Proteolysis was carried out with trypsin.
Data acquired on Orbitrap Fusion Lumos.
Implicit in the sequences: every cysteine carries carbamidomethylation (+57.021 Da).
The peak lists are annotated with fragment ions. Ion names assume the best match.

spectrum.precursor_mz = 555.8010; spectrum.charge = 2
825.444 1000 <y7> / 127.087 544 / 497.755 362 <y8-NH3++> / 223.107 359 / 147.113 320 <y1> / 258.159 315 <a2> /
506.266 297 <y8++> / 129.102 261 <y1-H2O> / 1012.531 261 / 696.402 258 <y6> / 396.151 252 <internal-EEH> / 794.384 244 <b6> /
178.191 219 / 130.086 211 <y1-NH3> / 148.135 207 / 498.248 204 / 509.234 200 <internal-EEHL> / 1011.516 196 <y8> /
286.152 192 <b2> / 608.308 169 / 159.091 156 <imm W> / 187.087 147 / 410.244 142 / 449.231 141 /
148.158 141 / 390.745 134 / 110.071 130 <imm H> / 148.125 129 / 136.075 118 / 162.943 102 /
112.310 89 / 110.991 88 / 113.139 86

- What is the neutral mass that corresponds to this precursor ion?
  Evaluating 2 × (m/z − 1.00728) gives 1109.587 Da.

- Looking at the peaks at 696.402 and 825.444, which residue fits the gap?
  The separation is 129.042, consistent with glutamate (E) at residue mass 129.043.

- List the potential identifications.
  VWEEHLVAK (0.98)

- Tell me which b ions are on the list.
  b2 and b6.

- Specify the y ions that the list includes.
  y1, y6, y7 and y8.

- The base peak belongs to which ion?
  That's y7 at m/z 825.444, in other words the last 7 residues (EEHLVAK), charge 1+.